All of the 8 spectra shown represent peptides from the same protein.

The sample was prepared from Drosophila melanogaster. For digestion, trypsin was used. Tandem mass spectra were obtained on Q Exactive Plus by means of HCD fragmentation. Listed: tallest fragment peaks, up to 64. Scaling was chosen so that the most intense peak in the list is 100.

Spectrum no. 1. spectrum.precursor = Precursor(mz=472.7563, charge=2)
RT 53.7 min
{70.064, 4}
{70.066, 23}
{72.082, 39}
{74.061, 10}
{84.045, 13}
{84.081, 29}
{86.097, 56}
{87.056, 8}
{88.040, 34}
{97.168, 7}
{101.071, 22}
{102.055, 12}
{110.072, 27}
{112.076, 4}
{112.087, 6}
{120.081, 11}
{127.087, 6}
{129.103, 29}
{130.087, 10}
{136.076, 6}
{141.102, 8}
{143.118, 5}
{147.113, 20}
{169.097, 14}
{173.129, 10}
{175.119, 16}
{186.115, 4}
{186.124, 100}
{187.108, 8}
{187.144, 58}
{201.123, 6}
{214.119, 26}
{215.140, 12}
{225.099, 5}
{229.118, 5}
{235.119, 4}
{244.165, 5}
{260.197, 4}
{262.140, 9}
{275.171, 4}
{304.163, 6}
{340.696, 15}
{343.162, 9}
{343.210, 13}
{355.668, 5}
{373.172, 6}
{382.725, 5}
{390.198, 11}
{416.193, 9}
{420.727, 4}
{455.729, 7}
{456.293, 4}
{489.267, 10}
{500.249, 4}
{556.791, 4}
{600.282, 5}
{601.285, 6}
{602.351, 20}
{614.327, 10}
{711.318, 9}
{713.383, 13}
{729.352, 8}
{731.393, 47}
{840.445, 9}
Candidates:
  NVELVQDK (99%)
Interpreted peaks: Imm-V (72.082), Imm-E-H2O (84.045), Imm-K-NH3 (84.081), Imm-L/I (86.097), a1+ (87.056), Imm-D (88.040), Imm-Q (101.071), Imm-E (102.055), y1-H2O+ (129.103), y1-NH3+ (130.087), y1+ (147.113), a2+ (186.124), internal VE-CO (201.123), b2+ (214.119), internal VE (229.118), y2+ (262.140), b3+ (343.162), y3-NH3+ (373.172), y3+ (390.198), y4+ (489.267), y5+ (602.351), y6-H2O+ (713.383), y6+ (731.393)

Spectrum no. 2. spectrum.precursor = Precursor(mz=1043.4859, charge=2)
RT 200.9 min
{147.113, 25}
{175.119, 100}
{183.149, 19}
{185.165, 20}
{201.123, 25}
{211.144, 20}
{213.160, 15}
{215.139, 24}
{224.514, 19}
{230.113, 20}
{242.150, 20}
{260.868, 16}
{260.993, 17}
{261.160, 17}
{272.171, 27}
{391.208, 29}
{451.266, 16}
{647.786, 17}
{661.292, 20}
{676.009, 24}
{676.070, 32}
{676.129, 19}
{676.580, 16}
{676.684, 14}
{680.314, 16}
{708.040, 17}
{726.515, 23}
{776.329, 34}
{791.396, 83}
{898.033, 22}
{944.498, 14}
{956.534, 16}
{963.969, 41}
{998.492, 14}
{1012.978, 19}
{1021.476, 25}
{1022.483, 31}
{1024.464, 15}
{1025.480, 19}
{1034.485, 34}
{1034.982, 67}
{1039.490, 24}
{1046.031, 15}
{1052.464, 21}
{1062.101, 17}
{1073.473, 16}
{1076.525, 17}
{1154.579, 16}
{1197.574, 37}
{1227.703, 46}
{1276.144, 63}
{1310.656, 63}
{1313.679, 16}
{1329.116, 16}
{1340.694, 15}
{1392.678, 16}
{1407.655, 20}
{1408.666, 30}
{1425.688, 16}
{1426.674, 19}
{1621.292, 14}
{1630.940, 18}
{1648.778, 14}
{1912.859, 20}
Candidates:
  (pyro)-QYTERDLYNQLC(nem)YLR (99%)
Interpreted peaks: y1+ (175.119), y3+ (451.266), b10++ (647.786), b5+ (661.292), b6+ (776.329), y11++ (791.396), precursor-H2O++ (1034.485), precursor-NH3++ (1034.982), b8+ (1052.464), y8+ (1197.574), y9+ (1310.656), b11+ (1407.655), y10-NH3+ (1408.666), y10+ (1425.688)

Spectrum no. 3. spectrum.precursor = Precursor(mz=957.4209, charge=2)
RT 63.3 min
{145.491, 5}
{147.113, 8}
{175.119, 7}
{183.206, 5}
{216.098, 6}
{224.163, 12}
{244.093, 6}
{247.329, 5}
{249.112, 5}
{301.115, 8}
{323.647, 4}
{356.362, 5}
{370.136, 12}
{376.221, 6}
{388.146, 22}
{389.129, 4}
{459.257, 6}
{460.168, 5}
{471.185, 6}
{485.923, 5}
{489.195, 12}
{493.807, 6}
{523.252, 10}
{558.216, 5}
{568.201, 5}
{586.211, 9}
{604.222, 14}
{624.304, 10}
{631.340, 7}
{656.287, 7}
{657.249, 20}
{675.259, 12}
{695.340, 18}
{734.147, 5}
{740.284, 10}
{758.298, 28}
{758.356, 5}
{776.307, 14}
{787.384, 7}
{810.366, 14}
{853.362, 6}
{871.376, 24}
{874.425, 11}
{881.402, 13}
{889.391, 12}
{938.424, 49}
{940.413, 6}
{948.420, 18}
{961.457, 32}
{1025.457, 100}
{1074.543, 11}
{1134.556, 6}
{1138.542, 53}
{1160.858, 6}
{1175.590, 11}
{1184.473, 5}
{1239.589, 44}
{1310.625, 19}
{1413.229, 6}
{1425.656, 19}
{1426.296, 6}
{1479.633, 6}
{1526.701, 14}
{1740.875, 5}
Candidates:
  SGAGDTDATLSGADATM(ox)QTK (99%)
Interpreted peaks: y1+ (147.113), b3+ (216.098), internal AGD (244.093), internal GAGD (301.115), b5-H2O+ (370.136), y3+ (376.221), b5+ (388.146), internal GDTD (389.129), y4-CH4SO+ (459.257), b6-H2O+ (471.185), b6+ (489.195), y4+ (523.252), b7-H2O+ (586.211), b7+ (604.222), y5+ (624.304), y6-CH4SO+ (631.340), b8-H2O+ (657.249), b8+ (675.259), y6+ (695.340), b9-H2O+ (758.298), b9+ (776.307), y7+ (810.366), b10-H2O+ (871.376), y9-CH4SO+ (874.425), y8+ (881.402), b10+ (889.391), y9+ (938.424), precursor-H2O++ (948.420), y10-CH4SO+ (961.457), y10+ (1025.457), y11-CH4SO+ (1074.543), y11+ (1138.542), y12-CH4SO+ (1175.590), y12+ (1239.589), y13+ (1310.625), y14+ (1425.656), y15+ (1526.701)

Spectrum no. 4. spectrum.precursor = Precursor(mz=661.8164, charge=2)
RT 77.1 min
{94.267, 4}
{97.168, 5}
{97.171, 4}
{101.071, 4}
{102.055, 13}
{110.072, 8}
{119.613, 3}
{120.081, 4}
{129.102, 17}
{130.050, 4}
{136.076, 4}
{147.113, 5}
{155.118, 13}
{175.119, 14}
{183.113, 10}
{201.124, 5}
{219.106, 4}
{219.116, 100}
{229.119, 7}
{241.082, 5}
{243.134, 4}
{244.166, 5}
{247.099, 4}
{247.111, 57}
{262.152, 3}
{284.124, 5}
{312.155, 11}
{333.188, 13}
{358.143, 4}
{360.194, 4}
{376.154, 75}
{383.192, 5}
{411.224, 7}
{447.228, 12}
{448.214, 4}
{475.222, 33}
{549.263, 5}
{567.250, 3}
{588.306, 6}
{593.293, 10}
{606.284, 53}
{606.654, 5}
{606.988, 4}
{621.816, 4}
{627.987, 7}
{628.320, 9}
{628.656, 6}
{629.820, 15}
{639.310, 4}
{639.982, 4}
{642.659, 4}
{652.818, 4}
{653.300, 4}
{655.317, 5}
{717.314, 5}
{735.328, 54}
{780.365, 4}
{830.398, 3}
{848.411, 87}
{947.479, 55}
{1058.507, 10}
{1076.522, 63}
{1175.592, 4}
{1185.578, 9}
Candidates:
  M(ox)VEVLEGTDASR (99%)
Interpreted peaks: Imm-E (102.055), y1+ (175.119), b2-CH4SO+ (183.113), internal VE-CO (201.124), a2+ (219.116), internal VE (229.119), internal LE (243.134), b2+ (247.111), y2+ (262.152), b3-CH4SO+ (312.155), y3+ (333.188), b3-H2O+ (358.143), b3+ (376.154), b4-CH4SO+ (411.224), a4+ (447.228), y4+ (448.214), b4+ (475.222), y5+ (549.263), b5+ (588.306), y6+ (606.284), precursor-CH4SO++ (629.820), precursor-H2O++ (652.818), precursor-NH3++ (653.300), y7-H2O+ (717.314), y7+ (735.328), y8-H2O+ (830.398), y8+ (848.411), y9+ (947.479), y10-H2O+ (1058.507), y10+ (1076.522), y11+ (1175.592)

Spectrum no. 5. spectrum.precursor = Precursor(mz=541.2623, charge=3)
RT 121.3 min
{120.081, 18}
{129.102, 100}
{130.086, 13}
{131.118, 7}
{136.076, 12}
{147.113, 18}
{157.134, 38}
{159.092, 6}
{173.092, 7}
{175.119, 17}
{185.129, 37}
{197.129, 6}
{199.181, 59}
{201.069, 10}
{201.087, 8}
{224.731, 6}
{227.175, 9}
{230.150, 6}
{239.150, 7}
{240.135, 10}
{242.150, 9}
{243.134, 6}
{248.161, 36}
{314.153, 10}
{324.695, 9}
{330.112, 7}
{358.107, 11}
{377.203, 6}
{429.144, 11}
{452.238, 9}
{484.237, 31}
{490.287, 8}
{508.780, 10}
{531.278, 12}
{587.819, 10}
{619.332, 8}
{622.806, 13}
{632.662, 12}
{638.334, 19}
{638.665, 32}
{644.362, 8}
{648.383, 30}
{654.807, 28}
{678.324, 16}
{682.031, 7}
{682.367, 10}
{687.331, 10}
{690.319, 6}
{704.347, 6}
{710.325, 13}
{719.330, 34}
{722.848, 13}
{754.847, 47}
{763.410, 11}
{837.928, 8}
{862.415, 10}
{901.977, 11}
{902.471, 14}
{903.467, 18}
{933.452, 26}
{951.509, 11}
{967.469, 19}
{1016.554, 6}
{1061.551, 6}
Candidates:
  IAEC(nem)LGM(ox)DPTKFR (99%)
Interpreted peaks: Imm-F (120.081), a2+ (157.134), y1+ (175.119), b2+ (185.129), y5++ (324.695), internal AEC(nem) (429.144), y8-CH4SO++ (452.238), y8++ (484.237), y10-CH4SO++ (622.806), y5+ (648.383), y10++ (654.807), y11-CH4SO++ (687.331), y11-H2O++ (710.325), y11++ (719.330), y12-CH4SO++ (722.848), y12++ (754.847), y6+ (763.410), y8-CH4SO+ (903.467), y8+ (967.469), y9-CH4SO+ (1016.554)
Probably mixed in: LLQKEEELLKANEELETK, charge 4, m/z 540.05; its peaks: y1+ (147.113), b2+ (227.175), y2+ (248.161), y3+ (377.203), y4+ (490.287), y5+ (619.332), y7+ (862.415), y8+ (933.452), y9+ (1061.551)

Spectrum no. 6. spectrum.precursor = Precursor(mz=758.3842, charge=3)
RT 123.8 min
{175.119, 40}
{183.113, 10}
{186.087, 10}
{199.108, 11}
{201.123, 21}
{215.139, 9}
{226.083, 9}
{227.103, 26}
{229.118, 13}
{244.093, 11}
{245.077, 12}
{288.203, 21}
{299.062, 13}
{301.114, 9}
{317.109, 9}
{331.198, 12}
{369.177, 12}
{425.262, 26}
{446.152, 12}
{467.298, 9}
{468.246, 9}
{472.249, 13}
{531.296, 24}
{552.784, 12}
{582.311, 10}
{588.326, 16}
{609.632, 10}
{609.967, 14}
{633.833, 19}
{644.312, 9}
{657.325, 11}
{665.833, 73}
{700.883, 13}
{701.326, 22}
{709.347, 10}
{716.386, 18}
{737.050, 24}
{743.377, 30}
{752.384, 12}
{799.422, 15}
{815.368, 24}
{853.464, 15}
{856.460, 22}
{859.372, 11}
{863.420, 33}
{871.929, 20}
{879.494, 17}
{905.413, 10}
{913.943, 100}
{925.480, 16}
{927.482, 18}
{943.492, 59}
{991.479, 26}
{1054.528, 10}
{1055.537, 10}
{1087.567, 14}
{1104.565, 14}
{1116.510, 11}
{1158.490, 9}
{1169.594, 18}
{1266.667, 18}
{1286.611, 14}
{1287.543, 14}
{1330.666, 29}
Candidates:
  KLM(ox)AAPDLSPELQM(ox)QYHIR (99%)
Interpreted peaks: y1+ (175.119), internal LS-H2O (183.113), internal PE-CO (199.108), internal LS (201.123), internal PE (227.103), internal DL (229.118), y2+ (288.203), y3+ (425.262), b5-CH4SO+ (467.298), internal PELQ (468.246), b9++ (472.249), b5+ (531.296), y8++ (552.784), y4+ (588.326), y10-CH4SO++ (633.833), y10-NH3++ (657.325), y10++ (665.833), y11++ (709.347), y5+ (716.386), precursor-CH4SO+++ (737.050), b7+ (743.377), precursor-H2O+++ (752.384), y6-CH4SO+ (799.422), b8+ (856.460), y6+ (863.420), y14++ (871.929), b9-CH4SO+ (879.494), b9-H2O+ (925.480), y7-CH4SO+ (927.482), b9+ (943.492), y7+ (991.479), y8+ (1104.565), b11+ (1169.594), y10-CH4SO+ (1266.667), y10+ (1330.666)

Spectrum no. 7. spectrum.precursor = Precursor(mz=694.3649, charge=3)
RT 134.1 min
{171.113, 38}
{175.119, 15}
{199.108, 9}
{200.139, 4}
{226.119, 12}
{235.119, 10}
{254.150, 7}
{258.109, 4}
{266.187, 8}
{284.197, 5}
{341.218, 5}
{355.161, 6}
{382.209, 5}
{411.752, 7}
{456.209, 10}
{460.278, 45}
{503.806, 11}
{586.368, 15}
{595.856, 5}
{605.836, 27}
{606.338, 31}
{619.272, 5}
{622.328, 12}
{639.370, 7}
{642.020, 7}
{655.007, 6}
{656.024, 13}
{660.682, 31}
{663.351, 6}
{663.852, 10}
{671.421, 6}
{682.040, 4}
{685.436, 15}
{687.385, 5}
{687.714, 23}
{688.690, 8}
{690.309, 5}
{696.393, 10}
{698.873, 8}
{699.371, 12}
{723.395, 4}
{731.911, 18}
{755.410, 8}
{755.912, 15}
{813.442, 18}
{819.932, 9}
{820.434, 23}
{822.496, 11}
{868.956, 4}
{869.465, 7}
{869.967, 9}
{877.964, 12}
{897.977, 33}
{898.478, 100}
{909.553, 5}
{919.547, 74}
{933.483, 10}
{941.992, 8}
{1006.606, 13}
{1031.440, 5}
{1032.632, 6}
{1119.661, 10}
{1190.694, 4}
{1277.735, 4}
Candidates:
  TPQEYANSASLPHVQVALR (99%)
Interpreted peaks: a2+ (171.113), y1+ (175.119), b2+ (199.108), internal PQ (226.119), internal PH (235.119), internal QE (258.109), internal VAL (284.197), internal PQE (355.161), y7++ (411.752), b4+ (456.209), y8++ (460.278), y5+ (586.368), y11++ (595.856), b5+ (619.272), y12++ (639.370), y18+++ (660.682), y6+ (685.436), y13-H2O++ (687.385), precursor-NH3+++ (688.690), b6+ (690.309), y13++ (696.393), y14-NH3++ (723.395), y14++ (731.911), y15++ (813.442), y7+ (822.496), y16-H2O++ (868.956), y16-H2O++ 13C (869.465), y16-H2O++ 13C2 (869.967), y16++ (877.964), y8+ (919.547), y17-NH3++ (933.483), y17++ (941.992), b10-H2O+ (1031.440), y9+ (1032.632), y10+ (1119.661), y11+ (1190.694), y12+ (1277.735)

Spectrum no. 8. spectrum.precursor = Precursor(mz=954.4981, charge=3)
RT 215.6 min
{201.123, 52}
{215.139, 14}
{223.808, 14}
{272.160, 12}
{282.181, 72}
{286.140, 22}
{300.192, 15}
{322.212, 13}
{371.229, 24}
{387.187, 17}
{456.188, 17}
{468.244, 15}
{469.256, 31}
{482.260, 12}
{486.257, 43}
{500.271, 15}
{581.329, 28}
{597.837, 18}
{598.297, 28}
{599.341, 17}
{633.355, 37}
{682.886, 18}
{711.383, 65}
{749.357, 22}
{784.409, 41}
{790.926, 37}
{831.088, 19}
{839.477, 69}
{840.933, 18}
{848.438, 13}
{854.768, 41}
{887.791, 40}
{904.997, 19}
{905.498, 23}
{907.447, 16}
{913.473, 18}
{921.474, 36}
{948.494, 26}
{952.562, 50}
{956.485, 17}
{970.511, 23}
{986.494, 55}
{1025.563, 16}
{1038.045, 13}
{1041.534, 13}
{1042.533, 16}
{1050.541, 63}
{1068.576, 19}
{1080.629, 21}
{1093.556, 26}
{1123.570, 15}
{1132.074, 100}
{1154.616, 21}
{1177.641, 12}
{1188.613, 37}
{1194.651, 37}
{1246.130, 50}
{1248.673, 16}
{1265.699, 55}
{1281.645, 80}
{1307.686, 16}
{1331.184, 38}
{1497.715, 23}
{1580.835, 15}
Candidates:
  VTVADIYKEFDSEVANQLKLEFFR (99%)
Interpreted peaks: b2+ (201.123), internal TVA (272.160), b3-H2O+ (282.181), internal VAD (286.140), b3+ (300.192), b4+ (371.229), internal TVAD (387.187), b5-H2O+ (468.244), y3+ (469.256), b5+ (486.257), b6-H2O+ (581.329), y9++ (597.837), y4+ (598.297), b6+ (599.341), y10++ (633.355), y11++ (682.886), y5+ (711.383), b13++ (749.357), y13++ (790.926), y6+ (839.477), y14++ (848.438), y21+++ (854.768), y22+++ (887.791), y23+++ (921.474), precursor-H2O+++ (948.494), y7+ (952.562), y16++ (986.494), y17-H2O++ (1041.534), y17++ (1050.541), y8+ (1080.629), y18++ (1132.074), y9-NH3+ (1177.641), y19++ (1188.613), y20++ (1246.130), y10-NH3+ (1248.673), y10+ (1265.699), b11+ (1281.645), y22++ (1331.184), b13+ (1497.715), y13+ (1580.835)

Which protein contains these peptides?
DNA polymerase alpha catalytic subunit (PolA1, P26019).

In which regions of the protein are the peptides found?
VTVADIYKEFDSEVANQLKLEFFR (424-447), NVELVQDK (545-552), SGAGDTDATLSGADATMQTK (835-854), KLMAAPDLSPELQMQYHIR (937-955), TPQEYANSASLPHVQVALR (1152-1170), MVEVLEGTDASR (1235-1246), IAECLGMDPTKFR (1247-1259), QYTERDLYNQLCYLR (1396-1410).

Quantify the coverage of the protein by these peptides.
Residue count: 130 covered of 1488 total (9%).